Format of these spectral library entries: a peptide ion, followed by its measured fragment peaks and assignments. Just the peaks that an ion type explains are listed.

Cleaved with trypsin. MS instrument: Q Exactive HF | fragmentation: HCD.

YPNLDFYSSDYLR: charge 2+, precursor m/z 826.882
120.08 79 F immonium
136.08 100 Y immonium
175.12 28 y(1)
233.13 25 a(2)
325.19 22 int. PNL
451.27 27 y(3)
740.36 43 y(6)
903.42 56 y(7)
1050.48 68 y(8)
1165.52 79 y(9)
1278.59 44 y(10)
1392.65 53 y(11)
Conf.: 99%

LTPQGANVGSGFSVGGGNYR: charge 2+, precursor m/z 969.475
136.08 7 Y immonium
175.12 10 y(1)
187.14 7 a(2)
198.12 9 int. PQ-CO
214.12 8 int. NV
215.14 5 b(2)
226.12 39 int. PQ
257.12 8 int. QGA
283.14 16 int. PQG
342.18 9 int. GANV
354.18 15 int. PQGA
452.22 4 y(3)
468.22 15 int. PQGAN
566.27 6 y(5)
567.29 23 int. PQGANV
623.29 30 y(6)
722.36 8 y(7)
809.39 18 y(8)
853.41 6 y(18)-H2O 2+
853.90 19 y(18)-NH3 2+
862.41 75 y(18) 2+
956.45 8 y(9)
1013.48 21 y(10)
1100.51 18 y(11)
1157.53 100 y(12)
1256.60 25 y(13)
1370.64 31 y(14)
1441.68 11 y(15)
1498.70 45 y(16)
1626.76 6 y(17)
1723.82 9 y(18)
Conf.: 99%